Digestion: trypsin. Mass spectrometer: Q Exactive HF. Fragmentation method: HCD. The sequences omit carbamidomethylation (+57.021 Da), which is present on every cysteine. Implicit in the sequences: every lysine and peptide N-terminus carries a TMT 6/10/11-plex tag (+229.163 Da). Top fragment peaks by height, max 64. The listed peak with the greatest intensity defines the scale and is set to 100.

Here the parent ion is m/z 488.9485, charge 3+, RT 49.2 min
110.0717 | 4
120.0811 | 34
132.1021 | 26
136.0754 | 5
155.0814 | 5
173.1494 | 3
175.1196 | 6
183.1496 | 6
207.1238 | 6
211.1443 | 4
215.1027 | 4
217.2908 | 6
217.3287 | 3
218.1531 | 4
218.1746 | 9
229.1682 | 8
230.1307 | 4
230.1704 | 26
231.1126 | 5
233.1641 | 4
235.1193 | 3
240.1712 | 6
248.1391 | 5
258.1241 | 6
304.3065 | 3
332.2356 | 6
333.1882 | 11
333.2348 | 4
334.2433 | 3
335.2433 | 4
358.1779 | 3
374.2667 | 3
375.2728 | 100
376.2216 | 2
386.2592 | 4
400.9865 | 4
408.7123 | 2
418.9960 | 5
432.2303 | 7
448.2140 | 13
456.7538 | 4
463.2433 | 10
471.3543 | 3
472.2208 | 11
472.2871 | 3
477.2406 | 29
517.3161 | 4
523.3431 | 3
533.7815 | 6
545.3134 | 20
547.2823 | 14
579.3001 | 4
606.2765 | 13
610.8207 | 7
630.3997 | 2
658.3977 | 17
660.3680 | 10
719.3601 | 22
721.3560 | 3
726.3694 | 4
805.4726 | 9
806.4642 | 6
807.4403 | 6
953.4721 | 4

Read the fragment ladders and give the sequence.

A neutral mass of 1463.824 Da follows from the precursor at m/z 488.9485 with charge 3+.

The y series goes from the C-terminus, and its starting value is water plus a proton (19.018):
y1 175.1196: +156.1018 = R
y3 333.1882: +158.0686 = possibly A + S, or G + T (order not shown)
y4 448.2140: +115.0258 = D
y5 547.2823: +99.0683 = V
y6 660.3680: +113.0857 = L/I
y7 807.4403: +147.0723 = F
Step from the last y ion to MH+: 657.39 = a gap of unknown composition

b series, read from the N-terminus, starting from a proton (1.007):
b2 432.2303: +431.2230 = possibly A + M, or D + S, after taking off the terminal +229.16 (order not shown)
b3 545.3134: +113.0831 = L/I
b4 658.3977: +113.0843 = L/I
b5 805.4726: +147.0749 = F

These singly charged ions give only part of the sequence: [431.2230 Da]LLFLVD[158.0686 Da]R. Each L may be isoleucine.

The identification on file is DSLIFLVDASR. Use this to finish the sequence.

431.2230 Da is [+229.1629]-DS, whose residues add up to 431.222.
158.0686 Da is AS, whose residues add up to 158.069.
Its calculated mass is 1463.819 Da, and the precursor gives 1463.824.

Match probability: 0.99
Explained peaks:
y1: 175.1196
y3: 333.1882
y4: 448.2140
y5: 547.2823
y6: 660.3680
y7: 807.4403
b2: 432.2303
b3: 545.3134
b4: 658.3977
b5: 805.4726
a3: 517.3161
a4: 630.3997
immonium F: 120.0811
tag ion: 230.1704